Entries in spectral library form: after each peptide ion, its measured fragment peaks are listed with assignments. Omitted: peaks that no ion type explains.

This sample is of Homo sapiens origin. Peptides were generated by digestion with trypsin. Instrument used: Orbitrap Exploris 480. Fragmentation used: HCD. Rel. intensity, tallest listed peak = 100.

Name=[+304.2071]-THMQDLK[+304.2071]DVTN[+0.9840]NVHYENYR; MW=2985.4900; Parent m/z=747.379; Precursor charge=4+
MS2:
1) 110.071;100 (immonium H)
2) 136.076;23 (immonium Y)
3) 175.119;34 (y1)
4) 272.164;14 (b2^2)
5) 305.215;49 (whole tag)
6) 401.713;15 (b4^2)
7) 406.263;27 (b1)
8) 441.199;19 (y6^2)
9) 452.226;18 (y3)
10) 459.226;25 (b5^2)
11) 526.625;37 (b8^3)
12) 543.320;32 (b2)
13) 581.269;19 (y4)
14) 744.331;62 (y5)
15) 789.431;13 (b8^2)
16) 881.389;34 (y6)
17) 917.448;15 (b5)
18) 1094.501;41 (y8)
19) 1209.526;13 (y9)
20) 1310.576;18 (y10)
ID confidence: fairly confident

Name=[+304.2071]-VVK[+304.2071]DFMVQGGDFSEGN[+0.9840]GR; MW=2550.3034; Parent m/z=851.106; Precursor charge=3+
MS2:
1) 112.087;13 (immonium R-NH3)
2) 120.081;47 (immonium F)
3) 158.093;15 (y1-NH3)
4) 175.119;28 (y1)
5) 232.141;100 (y2)
6) 305.215;50 (whole tag)
7) 376.288;13 (a1)
8) 404.189;19 (y4)
9) 404.283;28 (b1)
10) 525.844;20 (b4^2)
11) 599.378;12 (b5^2)
12) 664.898;14 (b6^2)
13) 767.332;38 (y7)
14) 996.399;21 (y10)
15) 1501.638;19 (y14)
16) 1502.636;20 (y14 iso1)
ID confidence: confident